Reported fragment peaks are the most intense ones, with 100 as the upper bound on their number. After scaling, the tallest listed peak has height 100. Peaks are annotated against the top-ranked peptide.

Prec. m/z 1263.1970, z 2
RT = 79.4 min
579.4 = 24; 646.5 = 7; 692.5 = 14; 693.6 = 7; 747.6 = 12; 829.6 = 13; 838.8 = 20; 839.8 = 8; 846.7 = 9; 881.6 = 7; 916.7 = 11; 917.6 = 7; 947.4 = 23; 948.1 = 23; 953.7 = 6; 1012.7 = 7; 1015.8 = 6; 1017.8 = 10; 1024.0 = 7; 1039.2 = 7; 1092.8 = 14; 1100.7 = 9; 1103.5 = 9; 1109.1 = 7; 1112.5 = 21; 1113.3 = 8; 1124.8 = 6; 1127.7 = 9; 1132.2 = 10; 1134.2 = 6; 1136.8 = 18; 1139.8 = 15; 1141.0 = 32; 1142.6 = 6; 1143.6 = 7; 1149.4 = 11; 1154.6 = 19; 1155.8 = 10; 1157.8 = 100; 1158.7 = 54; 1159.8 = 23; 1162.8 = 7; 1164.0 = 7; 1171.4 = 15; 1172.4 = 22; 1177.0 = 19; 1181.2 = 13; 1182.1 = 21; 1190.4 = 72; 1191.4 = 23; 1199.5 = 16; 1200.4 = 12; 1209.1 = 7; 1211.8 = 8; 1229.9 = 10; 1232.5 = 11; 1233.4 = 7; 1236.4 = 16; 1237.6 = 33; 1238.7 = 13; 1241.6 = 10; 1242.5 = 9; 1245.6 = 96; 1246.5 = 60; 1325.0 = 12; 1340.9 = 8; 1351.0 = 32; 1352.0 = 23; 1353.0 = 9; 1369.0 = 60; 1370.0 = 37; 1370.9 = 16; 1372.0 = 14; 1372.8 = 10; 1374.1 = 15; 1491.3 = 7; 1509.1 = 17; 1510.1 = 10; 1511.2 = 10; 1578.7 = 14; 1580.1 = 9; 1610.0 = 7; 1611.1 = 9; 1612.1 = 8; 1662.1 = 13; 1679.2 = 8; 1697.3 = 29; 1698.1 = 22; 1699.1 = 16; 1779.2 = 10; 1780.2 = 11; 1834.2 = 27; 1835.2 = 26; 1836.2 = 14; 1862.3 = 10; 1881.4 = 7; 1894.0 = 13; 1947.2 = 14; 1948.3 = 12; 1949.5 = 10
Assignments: 579.4 = b_6, 646.5 = y_6, 692.5 = b_7, 693.6 = b_7 isotope, 747.6 = y_7, 829.6 = b_8, 846.7 = y_8, 916.7 = b_9, 947.4 = y_9, 1017.8 = b_10, 1024.0 = y_19^2, 1136.8 = b_11-H2O, 1139.8 = y_11-H2O, 1141.0 = b_22^2, 1154.6 = b_11, 1157.8 = y_11, 1158.7 = y_11 isotope, 1171.4 = y_22^2, 1190.4 = b_23^2, 1340.9 = a_13, 1351.0 = b_13-H2O, 1352.0 = b_13-H2O isotope, 1369.0 = b_13, 1370.0 = b_13 isotope, 1509.1 = y_14, 1510.1 = y_14 isotope, 1610.0 = y_15, 1662.1 = b_16-H2O, 1697.3 = y_16, 1698.1 = y_16 isotope, 1779.2 = b_17, 1780.2 = b_17 isotope, 1834.2 = y_17, 1835.2 = y_17 isotope, 1862.3 = b_18-H2O, 1947.2 = y_18, 1948.3 = y_18 isotope
Possible sequences:
1. ALGTHVIHSTHTLPLTVTSQQGVK: 0.99
Elemental formula: C111H185N33O34
Monoisotopic mass: 2524.3762 Da
Matched intensity: 49%
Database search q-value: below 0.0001
From protein: Latent-transforming growth factor beta-binding protein 1 (LTBP1, Q14766)
Residues: 452-475
Taxon: Homo sapiens
Neutral mass: 2524.379 Da
Residues whose order the peaks leave open: A1-L2, G3-H5, T12-L13, P14-L15, S19-G22

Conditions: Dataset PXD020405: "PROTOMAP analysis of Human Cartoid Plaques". The specimen is from Homo sapiens. Sample conditions: material: carotid atherosclerotic plaque tissue; clinical group: carotid atherosclerosis; method: SDS-PAGE in-gel tryptic digest, label-free LC-MS/MS; fraction: gel band 2. The peptides result from digestion with trypsin. Fragmentation mode: CID. MS2 resolution: low (0.5 m/z tolerance).